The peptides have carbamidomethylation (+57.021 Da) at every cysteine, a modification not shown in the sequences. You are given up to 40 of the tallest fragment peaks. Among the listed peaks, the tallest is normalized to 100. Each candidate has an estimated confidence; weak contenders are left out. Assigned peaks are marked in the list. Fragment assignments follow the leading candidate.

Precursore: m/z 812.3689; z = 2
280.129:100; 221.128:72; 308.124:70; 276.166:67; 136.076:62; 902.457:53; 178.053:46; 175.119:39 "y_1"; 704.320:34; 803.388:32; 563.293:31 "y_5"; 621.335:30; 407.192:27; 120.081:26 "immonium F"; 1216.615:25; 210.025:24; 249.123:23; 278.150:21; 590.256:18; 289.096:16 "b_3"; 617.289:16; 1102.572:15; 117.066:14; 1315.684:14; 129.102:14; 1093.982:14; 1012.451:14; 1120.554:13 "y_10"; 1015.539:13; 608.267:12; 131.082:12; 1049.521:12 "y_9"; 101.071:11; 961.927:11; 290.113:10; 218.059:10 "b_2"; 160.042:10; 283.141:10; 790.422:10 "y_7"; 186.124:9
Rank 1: CGANTACVNLPGSFR (good)
Modifications: only the fixed ones; Error: -3.8 ppm; Explained intensity: 15%; Backbone bonds with an ion: 7 of 14; Neutral mass: 1622.723 Da

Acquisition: Biological source: Macrostomum lignano. The study identifies the proteins behind temporary adhesion in the flatworm Macrostomum lignano. Adhesive footprints from intact and tail-amputated worms, deglycosylated tail tissue, and lectin PNA pull-downs with blocked-lectin controls were analysed by LC-MS/MS after digestion with different proteases. Experimental condition: strain: DV1; material: adhesive footprints. Proteolytic enzyme: trypsin. Fragmentation by HCD; spectra measured on Q Exactive.